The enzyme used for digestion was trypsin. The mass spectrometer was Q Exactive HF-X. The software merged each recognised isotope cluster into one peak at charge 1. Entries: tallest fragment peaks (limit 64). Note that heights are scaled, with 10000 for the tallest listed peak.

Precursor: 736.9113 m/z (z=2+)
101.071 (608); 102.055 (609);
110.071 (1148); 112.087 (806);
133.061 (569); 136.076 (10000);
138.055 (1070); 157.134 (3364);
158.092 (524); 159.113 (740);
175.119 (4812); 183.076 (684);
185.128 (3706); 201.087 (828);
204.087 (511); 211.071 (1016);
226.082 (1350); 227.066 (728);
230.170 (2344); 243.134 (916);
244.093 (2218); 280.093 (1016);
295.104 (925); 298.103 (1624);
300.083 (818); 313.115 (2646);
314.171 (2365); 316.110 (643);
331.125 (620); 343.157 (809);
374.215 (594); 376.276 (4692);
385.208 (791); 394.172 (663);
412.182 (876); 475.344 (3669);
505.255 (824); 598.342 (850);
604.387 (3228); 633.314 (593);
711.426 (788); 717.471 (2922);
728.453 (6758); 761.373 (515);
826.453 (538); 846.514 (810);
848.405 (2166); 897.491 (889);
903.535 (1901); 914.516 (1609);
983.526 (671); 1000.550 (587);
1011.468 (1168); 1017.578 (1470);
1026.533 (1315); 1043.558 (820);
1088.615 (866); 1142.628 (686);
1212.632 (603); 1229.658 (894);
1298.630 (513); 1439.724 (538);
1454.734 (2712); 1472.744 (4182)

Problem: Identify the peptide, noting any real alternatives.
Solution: ALEAANGELEVK[+229.1629]
Conf.: 99%

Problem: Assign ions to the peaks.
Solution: [(376.276, "y1"), (475.344, "y2"), (604.387, "y3"), (717.471, "y4"), (846.514, "y5"), (903.535, "y6"), (1017.578, "y7"), (1088.615, "y8"), (185.128, "b2"), (314.171, "b3"), (385.208, "b4"), (1000.550, "y7-NH3"), (1142.628, "y9-NH3"), (157.134, "a2"), (102.055, "immonium E"), (230.170, "whole tag")]

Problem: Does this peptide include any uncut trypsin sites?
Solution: None were missed.

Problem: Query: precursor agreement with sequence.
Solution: Referenced to the computed m/z of 736.9115, the error is -0.3 ppm.